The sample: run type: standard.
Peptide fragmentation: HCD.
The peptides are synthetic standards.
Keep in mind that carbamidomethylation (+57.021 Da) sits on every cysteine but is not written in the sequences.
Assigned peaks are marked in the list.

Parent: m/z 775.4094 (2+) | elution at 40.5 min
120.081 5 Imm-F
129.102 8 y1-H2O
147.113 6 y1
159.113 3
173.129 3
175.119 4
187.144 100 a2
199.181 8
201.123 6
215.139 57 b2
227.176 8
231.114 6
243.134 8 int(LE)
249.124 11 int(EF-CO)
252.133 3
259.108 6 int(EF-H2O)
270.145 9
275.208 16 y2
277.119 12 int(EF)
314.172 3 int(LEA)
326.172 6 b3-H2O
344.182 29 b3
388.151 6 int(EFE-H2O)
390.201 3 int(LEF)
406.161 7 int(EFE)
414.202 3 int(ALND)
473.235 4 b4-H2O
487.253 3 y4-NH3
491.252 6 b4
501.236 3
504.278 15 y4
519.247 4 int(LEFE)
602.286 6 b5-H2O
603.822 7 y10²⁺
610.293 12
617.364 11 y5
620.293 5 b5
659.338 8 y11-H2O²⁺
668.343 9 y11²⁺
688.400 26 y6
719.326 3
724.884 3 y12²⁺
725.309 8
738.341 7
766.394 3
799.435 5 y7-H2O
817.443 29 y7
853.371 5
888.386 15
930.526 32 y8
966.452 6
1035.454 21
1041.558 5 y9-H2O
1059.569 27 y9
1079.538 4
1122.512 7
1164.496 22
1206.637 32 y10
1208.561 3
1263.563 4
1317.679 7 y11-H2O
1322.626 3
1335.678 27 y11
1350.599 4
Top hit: TLEFELEALNDKK - 99%
Mods: none; Elemental formula: C69H112N16O24; Error: +0.5 ppm; Matched intensity: 76%